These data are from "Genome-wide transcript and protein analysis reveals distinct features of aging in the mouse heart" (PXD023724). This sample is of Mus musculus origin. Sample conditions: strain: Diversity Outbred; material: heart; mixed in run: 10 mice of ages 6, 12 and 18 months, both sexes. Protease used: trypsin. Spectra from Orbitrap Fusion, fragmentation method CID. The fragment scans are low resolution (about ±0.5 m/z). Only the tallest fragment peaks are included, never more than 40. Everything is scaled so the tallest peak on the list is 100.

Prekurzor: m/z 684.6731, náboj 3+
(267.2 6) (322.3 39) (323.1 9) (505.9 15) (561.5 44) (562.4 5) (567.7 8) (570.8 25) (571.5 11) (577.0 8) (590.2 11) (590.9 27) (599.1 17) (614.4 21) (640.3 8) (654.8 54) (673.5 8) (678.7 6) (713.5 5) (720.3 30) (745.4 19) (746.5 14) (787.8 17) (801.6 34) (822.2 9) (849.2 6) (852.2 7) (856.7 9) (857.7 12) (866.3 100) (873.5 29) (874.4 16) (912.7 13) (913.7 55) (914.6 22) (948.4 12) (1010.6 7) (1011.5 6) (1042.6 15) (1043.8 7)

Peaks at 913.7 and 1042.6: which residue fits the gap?
The residue matching the gap of 128.9 is glutamate (E), residue mass 129.0.

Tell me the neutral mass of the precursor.
The value is 2050.997 Da, the product of (m/z − 1.00728) and 3.

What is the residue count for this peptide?
The peptide is 14 residues long.

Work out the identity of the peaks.
y2 at 322.3 | y4 at 614.4 | y5 at 745.4 | y6 at 873.5 | y7 at 1010.6 | y7^2+ at 505.9 | b3 at 571.5 | b6 at 913.7 | b7 at 1042.6 | b8^2+ at 590.2 | b9^2+ at 654.8 | b10^2+ at 720.3 | b11^2+ at 801.6 | b12^2+ at 866.3 | y8-H2O^2+ at 561.5 | parent-H2O^3+ at 678.7 | y6 isotope at 874.4 | b6 isotope at 914.6 | b7 isotope at 1043.8

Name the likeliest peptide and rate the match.
[TMT6plex]-LVENLDEHQMYEFR (99%)

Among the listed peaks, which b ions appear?
b3, b6, b7, b8, b9, b10, b11 and b12.